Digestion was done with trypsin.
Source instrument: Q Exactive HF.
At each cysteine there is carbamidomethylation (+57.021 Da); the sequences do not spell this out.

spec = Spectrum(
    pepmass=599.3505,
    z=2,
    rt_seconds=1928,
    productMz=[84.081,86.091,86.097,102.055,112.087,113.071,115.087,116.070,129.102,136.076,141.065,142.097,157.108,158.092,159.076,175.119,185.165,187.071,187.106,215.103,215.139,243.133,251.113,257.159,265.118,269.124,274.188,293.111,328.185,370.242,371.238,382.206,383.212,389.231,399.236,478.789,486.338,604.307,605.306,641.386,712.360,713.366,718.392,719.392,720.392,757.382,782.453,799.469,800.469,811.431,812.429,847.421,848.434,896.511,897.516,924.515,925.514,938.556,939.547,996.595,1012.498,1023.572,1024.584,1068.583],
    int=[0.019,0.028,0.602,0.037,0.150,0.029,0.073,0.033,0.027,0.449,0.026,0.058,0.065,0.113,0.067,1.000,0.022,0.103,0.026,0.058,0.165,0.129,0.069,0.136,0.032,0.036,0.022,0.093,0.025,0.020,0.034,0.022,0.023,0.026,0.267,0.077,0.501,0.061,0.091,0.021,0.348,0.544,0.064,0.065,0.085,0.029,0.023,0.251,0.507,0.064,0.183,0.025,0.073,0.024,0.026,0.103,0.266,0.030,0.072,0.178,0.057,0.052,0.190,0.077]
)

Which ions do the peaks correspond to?
m/z 175.119: y1
m/z 274.188: y2
m/z 486.338: y4
m/z 799.469: y7
m/z 243.133: b2
m/z 399.236: b3
m/z 712.360: b6
m/z 811.431: b7
m/z 924.515: b8
m/z 1023.572: b9
m/z 157.108: y1-H2O
m/z 158.092: y1-NH3
m/z 257.159: y2-NH3
m/z 370.242: y3-NH3
m/z 382.206: b3-NH3
m/z 215.139: a2
m/z 371.238: a3
m/z 187.106: int(DV-CO)
m/z 215.103: int(DV)
m/z 328.185: int(DVL)
m/z 86.097: immonium L/I
m/z 102.055: immonium E
m/z 112.087: immonium R-NH3

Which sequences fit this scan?
IERPTDVLVR
Match confidence: 99%

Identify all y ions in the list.
y1, y2, y4 and y7.

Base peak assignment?
m/z 175.119, ion y1, the last residue (R), charge 1+.

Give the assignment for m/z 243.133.
m/z 243.133 is labelled b2, which refers to the first 2 residues (IE), charge 1+.

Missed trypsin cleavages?
Missed cleavages: none.